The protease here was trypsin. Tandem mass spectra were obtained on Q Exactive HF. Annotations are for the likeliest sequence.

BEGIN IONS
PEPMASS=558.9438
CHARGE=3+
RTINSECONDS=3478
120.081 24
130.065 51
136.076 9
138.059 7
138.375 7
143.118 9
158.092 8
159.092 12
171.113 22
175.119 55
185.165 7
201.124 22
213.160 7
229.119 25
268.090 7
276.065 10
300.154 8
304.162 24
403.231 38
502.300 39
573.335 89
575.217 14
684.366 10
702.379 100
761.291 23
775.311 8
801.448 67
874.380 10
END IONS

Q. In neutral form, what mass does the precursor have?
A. Result 1673.810 Da; calc: (m/z − 1.00728) × 3.

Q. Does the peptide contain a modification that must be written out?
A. Yes, this peptide has carbamidomethylation on C4.

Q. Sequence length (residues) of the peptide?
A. Number of residues: 14.

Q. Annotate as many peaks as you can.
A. 143.118 a2, 158.092 y1-NH3, 159.092 imm. W, 171.113 b2, 175.119 y1, 185.165 IV-CO internal, 201.124 VE-CO internal, 213.160 IV internal, 229.119 VE internal, 276.065 C[Carbamidomethyl]D internal, 300.154 b3, 304.162 y2, 403.231 y3, 502.300 y4, 573.335 y5, 575.217 b5, 684.366 y6-H2O, 702.379 y6, 761.291 b6, 801.448 y7, 874.380 b7

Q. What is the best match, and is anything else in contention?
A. VAEC[Carbamidomethyl]DWIVEAVVER (99%)

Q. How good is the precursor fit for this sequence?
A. The error is +0.8 ppm, given a calculated m/z of 558.9434.